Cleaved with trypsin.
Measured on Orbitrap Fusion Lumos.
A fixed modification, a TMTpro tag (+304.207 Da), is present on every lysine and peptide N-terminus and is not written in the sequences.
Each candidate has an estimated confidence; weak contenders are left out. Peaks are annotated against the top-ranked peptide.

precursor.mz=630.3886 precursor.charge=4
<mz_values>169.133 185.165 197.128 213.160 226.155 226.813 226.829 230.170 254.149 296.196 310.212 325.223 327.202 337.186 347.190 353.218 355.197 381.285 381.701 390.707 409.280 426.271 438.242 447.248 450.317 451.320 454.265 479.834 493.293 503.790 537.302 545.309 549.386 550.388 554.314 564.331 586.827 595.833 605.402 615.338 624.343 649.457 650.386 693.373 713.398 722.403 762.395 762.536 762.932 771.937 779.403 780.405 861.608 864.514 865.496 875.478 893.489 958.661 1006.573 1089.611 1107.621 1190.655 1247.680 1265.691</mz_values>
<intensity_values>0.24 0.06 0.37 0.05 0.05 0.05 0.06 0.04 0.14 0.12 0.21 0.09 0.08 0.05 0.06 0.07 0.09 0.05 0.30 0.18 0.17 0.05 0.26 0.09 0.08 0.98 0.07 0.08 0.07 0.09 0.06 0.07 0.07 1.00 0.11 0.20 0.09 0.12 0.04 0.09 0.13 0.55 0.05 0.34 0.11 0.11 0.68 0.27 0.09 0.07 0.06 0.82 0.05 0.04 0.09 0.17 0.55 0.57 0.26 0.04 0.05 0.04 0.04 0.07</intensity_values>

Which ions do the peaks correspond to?
mz,ion
451.320,y1
550.388,y2
649.457,y3
762.536,y4
861.608,y5
958.661,y6
479.834,y6++
493.293,b2
564.331,b3
693.373,b4
780.405,b5
893.489,b6
1006.573,b7
1107.621,b8
1265.691,b10
762.395,b5-H2O
875.478,b6-H2O
1089.611,b8-H2O
1190.655,b9-H2O
1247.680,b10-H2O
865.496,a6
169.133,internal-PV-CO
185.165,internal-VI-CO
197.128,internal-PV
213.160,internal-VI
254.149,internal-GPV
296.196,internal-PVV
310.212,internal-PVI
353.218,internal-GPVV
355.197,internal-TGPV
409.280,internal-VPVI
605.402,internal-PVVPVI

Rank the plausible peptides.
TSAESILTTGPVVPVIVVK
Estimated confidence: 0.99
Next best: none